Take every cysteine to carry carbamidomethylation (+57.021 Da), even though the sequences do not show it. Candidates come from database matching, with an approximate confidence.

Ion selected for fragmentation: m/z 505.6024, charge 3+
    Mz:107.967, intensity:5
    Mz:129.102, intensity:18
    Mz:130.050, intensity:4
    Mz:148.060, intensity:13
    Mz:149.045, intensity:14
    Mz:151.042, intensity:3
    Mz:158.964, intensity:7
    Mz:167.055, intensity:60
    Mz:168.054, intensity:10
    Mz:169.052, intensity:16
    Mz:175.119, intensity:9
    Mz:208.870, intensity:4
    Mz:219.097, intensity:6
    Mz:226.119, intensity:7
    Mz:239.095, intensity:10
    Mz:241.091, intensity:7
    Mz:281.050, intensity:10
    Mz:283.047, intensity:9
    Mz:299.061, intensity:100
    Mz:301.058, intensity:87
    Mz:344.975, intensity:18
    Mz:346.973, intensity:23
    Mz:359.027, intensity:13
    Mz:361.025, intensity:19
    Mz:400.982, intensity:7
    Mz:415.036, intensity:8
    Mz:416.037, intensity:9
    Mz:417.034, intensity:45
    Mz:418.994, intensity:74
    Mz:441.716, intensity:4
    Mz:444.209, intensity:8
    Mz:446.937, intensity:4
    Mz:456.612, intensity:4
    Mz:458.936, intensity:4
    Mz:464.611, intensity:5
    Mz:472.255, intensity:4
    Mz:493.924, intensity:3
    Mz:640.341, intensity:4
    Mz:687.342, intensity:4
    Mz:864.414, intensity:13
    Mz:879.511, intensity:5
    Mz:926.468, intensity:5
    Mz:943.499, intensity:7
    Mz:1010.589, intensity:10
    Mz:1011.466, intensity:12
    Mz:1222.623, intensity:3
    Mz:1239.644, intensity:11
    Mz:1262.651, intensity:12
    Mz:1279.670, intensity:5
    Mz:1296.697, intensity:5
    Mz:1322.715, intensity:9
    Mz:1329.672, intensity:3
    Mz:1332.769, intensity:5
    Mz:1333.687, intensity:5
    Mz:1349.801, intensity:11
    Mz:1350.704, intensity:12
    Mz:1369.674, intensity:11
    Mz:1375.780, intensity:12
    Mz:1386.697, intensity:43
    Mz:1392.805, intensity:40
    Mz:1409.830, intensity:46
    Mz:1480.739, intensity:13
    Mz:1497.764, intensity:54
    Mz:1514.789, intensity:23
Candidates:
  KGSREEKQKPQAE, 0.90
PTMs: none | Calculated monoisotopic mass: 1513.7849 Da | Mass error: +0.3 ppm | Bond coverage: 7 of 12 | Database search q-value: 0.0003 | Protein: Elongation factor 1-gamma (EEF1G, P26641) | Order not shown by the fragments: S3-E6, K7-Q8, P10-Q11
Fragment matches:
| m/z | ion |
|---|---|
| 148.060 | y1 |
| 219.097 | y2 |
| 444.209 | y4 |
| 1329.672 | y11 |
| 1386.697 | y12 |
| 687.342 | b6 |
| 943.499 | b8 |
| 472.255 | b8^2 |
| 1296.697 | b11 |
| 130.050 | y1-H2O |
| 1369.674 | y12-NH3 |
| 926.468 | b8-NH3 |
| 1279.670 | b11-NH3 |
| 640.341 | b11-NH3^2 |
| 1350.704 | b12-NH3 |
| 1514.789 | parent |

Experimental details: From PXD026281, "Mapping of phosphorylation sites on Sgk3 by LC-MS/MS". The sample was sourced from Homo sapiens. Affinity- and ion-exchange-purified Sgk3 was reduced, alkylated with iodoacetamide, digested with GluC in urea/ammonium bicarbonate, and desalted on C18 stagetips. Nano-LC on a C18 column with a 60 min gradient, then data-dependent HCD on a Q Exactive HF or HF-X. Sample details: strain: HEK 293T cells (expression host); material: purified recombinant Sgk3 protein; extract: GluC digest. The sample was digested using Glu-C. Fragment m/z values are singly charged equivalents where a charge could be assigned, and as recorded otherwise.